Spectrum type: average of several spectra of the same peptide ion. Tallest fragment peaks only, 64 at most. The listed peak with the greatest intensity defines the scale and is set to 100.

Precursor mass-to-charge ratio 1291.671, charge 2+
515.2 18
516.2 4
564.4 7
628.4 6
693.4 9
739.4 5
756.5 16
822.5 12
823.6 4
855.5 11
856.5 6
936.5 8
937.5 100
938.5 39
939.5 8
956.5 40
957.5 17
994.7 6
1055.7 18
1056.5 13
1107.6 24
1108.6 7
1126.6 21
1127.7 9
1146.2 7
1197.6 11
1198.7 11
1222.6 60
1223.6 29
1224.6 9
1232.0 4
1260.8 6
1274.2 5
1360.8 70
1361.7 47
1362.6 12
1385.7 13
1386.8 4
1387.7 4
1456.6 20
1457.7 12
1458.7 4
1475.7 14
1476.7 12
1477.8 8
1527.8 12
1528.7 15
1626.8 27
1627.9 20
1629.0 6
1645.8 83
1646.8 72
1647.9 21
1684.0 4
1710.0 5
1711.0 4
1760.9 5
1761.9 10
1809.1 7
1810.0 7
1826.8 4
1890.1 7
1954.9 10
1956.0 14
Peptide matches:
  (itraq4)-FK(itraq4)EEDGIDYAAVTVQLPGGER, firm, 99%
Calculated mass: 2581.3268 Da
Ions assigned:
515.2 18 y5
516.2 4 y5 M+1
564.4 7 b2
628.4 6 y6
693.4 9 b3
739.4 5 y7-NH3
756.5 16 y7
822.5 12 b4
823.6 4 n/a
855.5 11 y8
856.5 6 y8 M+1
936.5 8 y18-H2O^2
937.5 100 b5
938.5 39 b5 M+1
939.5 8 n/a
956.5 40 y9
957.5 17 y9 M+1
994.7 6 n/a
1055.7 18 y10
1056.5 13 y10 M+1
1107.6 24 b7
1108.6 7 n/a
1126.6 21 y11
1127.7 9 y11 M+1
1146.2 7 y20^2
1197.6 11 y12
1198.7 11 n/a
1222.6 60 b8
1223.6 29 b8 M+1
1224.6 9 n/a
1232.0 4 n/a
1260.8 6 n/a
1274.2 5 n/a
1360.8 70 y13
1361.7 47 y13 M+1
1362.6 12 n/a
1385.7 13 b9
1386.8 4 b9 M+1
1387.7 4 n/a
1456.6 20 b10
1457.7 12 n/a
1458.7 4 n/a
1475.7 14 y14
1476.7 12 y14 M+1
1477.8 8 n/a
1527.8 12 b11
1528.7 15 n/a
1626.8 27 b12
1627.9 20 b12 M+1
1629.0 6 n/a
1645.8 83 y16
1646.8 72 y16 M+1
1647.9 21 n/a
1684.0 4 n/a
1710.0 5 b13-H2O
1711.0 4 n/a
1760.9 5 y17
1761.9 10 n/a
1809.1 7 n/a
1810.0 7 n/a
1826.8 4 b14
1890.1 7 n/a
1954.9 10 b15
1956.0 14 b15 M+1

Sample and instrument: Biological source: Arabidopsis thaliana. Fragmented using CID. Expect fragment mass errors of up to 0.5 m/z.